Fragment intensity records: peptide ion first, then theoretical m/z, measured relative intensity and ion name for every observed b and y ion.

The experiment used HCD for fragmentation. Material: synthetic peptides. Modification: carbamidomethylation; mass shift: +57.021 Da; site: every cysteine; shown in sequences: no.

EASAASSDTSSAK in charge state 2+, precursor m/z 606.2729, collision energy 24
147.113	1.0 = y1
201.087	16.0 = b2
218.150	2.0 = y2
288.119	8.0 = b3
305.182	2.0 = y3
359.156	9.0 = b4
430.193	10.0 = b5
493.262	2.0 = y5
506.233	14.0 = y11++
517.225	2.0 = b6
608.289	9.0 = y6
695.321	36.0 = y7
782.353	100.0 = y8
853.390	65.0 = y9
924.427	16.0 = y10
1011.459	31.0 = y11

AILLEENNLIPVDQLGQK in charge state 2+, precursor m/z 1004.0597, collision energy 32
147.113	2.0 = y1
185.128	16.0 = b2
275.171	2.0 = y2
298.213	24.0 = b3
332.193	8.0 = y3
411.297	4.0 = b4
445.277	7.0 = y4
540.339	4.0 = b5
573.336	5.0 = y5
669.382	3.0 = b6
688.362	10.0 = y6
783.425	1.0 = b7
884.484	100.0 = y8
897.468	6.0 = b8
997.568	20.0 = y9
1010.552	12.0 = b9
1110.652	4.0 = y10
1224.695	3.0 = y11
1338.738	4.0 = y12
1467.780	3.0 = y13
1596.823	3.0 = y14

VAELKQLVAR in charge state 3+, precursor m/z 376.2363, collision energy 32
171.113	15.0 = b2
175.119	37.0 = y1
246.156	20.0 = y2
300.155	4.0 = b3
345.224	28.0 = y3
357.735	17.0 = y6++
413.239	1.0 = b4
414.277	7.0 = y7++
441.276	2.0 = b8++
458.309	54.0 = y4
478.798	3.0 = y8++
514.317	13.0 = y9++
586.367	100.0 = y5
669.393	2.0 = b6
714.462	47.0 = y6
827.546	19.0 = y7
956.589	2.0 = y8

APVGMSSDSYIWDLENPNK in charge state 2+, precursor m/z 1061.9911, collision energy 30
147.113	5.0 = y1
169.097	71.0 = b2
261.156	13.0 = y2
268.166	17.0 = b3
325.187	73.0 = b4
358.208	100.0 = y3
456.228	26.0 = b5
472.251	56.0 = y4
543.260	9.0 = b6
601.294	24.0 = y5
630.292	5.0 = b7
714.378	43.0 = y6
745.319	19.0 = b8
829.405	33.0 = y7
832.351	6.0 = b9
995.414	11.0 = b10
1015.484	55.0 = y8
1026.473	10.0 = y18++
1108.498	17.0 = b11
1128.568	21.0 = y9
1291.632	12.0 = y10
1378.664	14.0 = y11
1409.604	7.0 = b13
1493.691	6.0 = y12
1580.723	13.0 = y13
1667.755	13.0 = y14
1798.795	2.0 = y15
1855.817	8.0 = y16

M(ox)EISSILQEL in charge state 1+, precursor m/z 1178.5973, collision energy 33
132.102	3.0 = y1
277.085	52.0 = b2
389.203	4.0 = y3
390.169	100.0 = b3
477.201	23.0 = b4
502.287	2.0 = y4
564.233	12.0 = b5
677.317	10.0 = b6
790.401	3.0 = b7

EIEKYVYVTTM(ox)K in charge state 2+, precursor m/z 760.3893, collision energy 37
147.113	48.0 = y1
243.134	81.8 = b2
294.148	100.0 = y2
372.177	19.5 = b3
395.196	77.9 = y3
496.244	88.3 = y4
500.271	14.3 = b4
574.805	5.2 = y9++
595.312	35.1 = y5
663.335	45.5 = b5
758.375	59.7 = y6
762.403	42.8 = b6
857.444	42.8 = y7
925.467	27.3 = b7
1020.507	50.6 = y8
1024.535	11.7 = b8
1125.583	5.2 = b9
1148.602	6.5 = y9
1277.645	6.5 = y10

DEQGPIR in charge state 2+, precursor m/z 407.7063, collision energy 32
175.119	37.0 = y1
221.642	2.0 = y4++
245.077	25.0 = b2
288.203	8.0 = y2
373.135	2.0 = b3
385.256	23.0 = y3
442.277	100.0 = y4
570.336	39.0 = y5

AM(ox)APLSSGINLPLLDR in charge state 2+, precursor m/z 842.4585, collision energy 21
175.119	5.0 = y1
219.080	19.0 = b2
290.117	31.0 = b3
290.146	8.0 = y2
387.170	1.0 = b4
403.230	5.0 = y3
500.254	15.0 = b5
516.314	2.0 = y4
587.286	12.0 = b6
613.367	62.0 = y5
674.318	11.0 = b7
697.904	100.0 = y13++
726.451	10.0 = y6
731.339	3.0 = b8
733.422	74.0 = y14++
806.940	2.0 = y15++
840.494	24.0 = y7
844.423	14.0 = b9
953.578	5.0 = y8
958.466	6.0 = b10
1010.599	21.0 = y9
1071.550	28.0 = b11
1097.631	20.0 = y10
1184.663	20.0 = y11
1281.687	3.0 = b13
1297.747	3.0 = y12
1394.771	33.0 = b14
1465.837	8.0 = y14
1509.798	2.0 = b15

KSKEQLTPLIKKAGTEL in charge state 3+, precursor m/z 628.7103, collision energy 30
132.102	21.0 = y1
216.134	13.0 = b2
261.145	3.0 = y2
344.229	8.0 = b3
357.711	3.0 = b6++
373.724	5.0 = y7++
408.235	24.0 = b7++
430.266	11.0 = y8++
456.761	16.0 = b8++
486.808	4.0 = y9++
513.303	21.0 = b9++
535.334	100.0 = y10++
569.845	7.0 = b10++
585.858	14.0 = y11++
601.330	10.0 = b5
618.346	25.0 = y6
642.400	3.0 = y12++
697.940	6.0 = b12++
706.430	4.0 = y13++
714.414	12.0 = b6
746.441	38.0 = y7
761.969	6.0 = b14++
770.951	14.0 = y14++
812.493	7.0 = b15++
815.462	51.0 = b7
834.998	14.0 = y15++
859.525	35.0 = y8
877.015	11.0 = b16++
878.514	33.0 = y16++
972.609	10.0 = y9
1025.599	8.0 = b9
1069.662	55.0 = y10
1138.683	5.0 = b10
1170.709	5.0 = y11

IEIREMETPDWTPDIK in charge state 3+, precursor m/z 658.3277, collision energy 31
147.113	29.0 = y1
243.134	28.0 = b2
260.197	77.0 = y2
321.184	1.0 = b5++
375.224	7.0 = y3
380.205	2.0 = y6++
386.705	2.0 = b6++
451.226	7.0 = b7++
472.277	100.0 = y4
486.245	58.0 = y8++
501.750	4.0 = b8++
512.319	7.0 = b4
536.769	4.0 = y9++
550.276	1.0 = b9++
573.324	33.0 = y5
641.362	10.0 = b5
700.829	1.0 = b11++
759.404	40.0 = y6
772.402	21.0 = b6
809.383	2.0 = y13++
865.925	13.0 = y14++
874.430	51.0 = y7
901.445	85.0 = b7
930.446	9.0 = y15++
971.483	61.0 = y8
1002.492	60.0 = b8
1072.531	5.0 = y9
1214.572	13.0 = b10

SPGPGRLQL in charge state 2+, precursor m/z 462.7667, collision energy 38
132.102	4.0 = y1
185.092	20.0 = b2
242.114	7.0 = b3
260.160	1.0 = y2
342.214	16.0 = y6++
370.724	1.0 = y7++
419.251	8.0 = y8++
529.346	2.0 = y4
586.367	16.0 = y5
683.420	47.0 = y6
740.441	100.0 = y7
837.494	4.0 = y8

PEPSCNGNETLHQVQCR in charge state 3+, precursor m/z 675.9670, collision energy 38
175.119	22.0 = y1
227.103	55.0 = b2
335.150	16.0 = y2
414.201	24.0 = y6++
463.208	43.0 = y3
470.743	3.0 = y7++
562.277	55.0 = y4
642.809	8.0 = y10++
671.320	23.0 = y11++
690.335	87.0 = y5
728.341	10.0 = y12++
808.357	18.0 = y13++
827.394	100.0 = y6
851.873	17.0 = y14++
900.399	21.0 = y15++
940.478	35.0 = y7
1041.526	38.0 = y8
1170.568	15.0 = y9
1284.611	4.0 = y10
1341.633	11.0 = y11
1455.676	4.0 = y12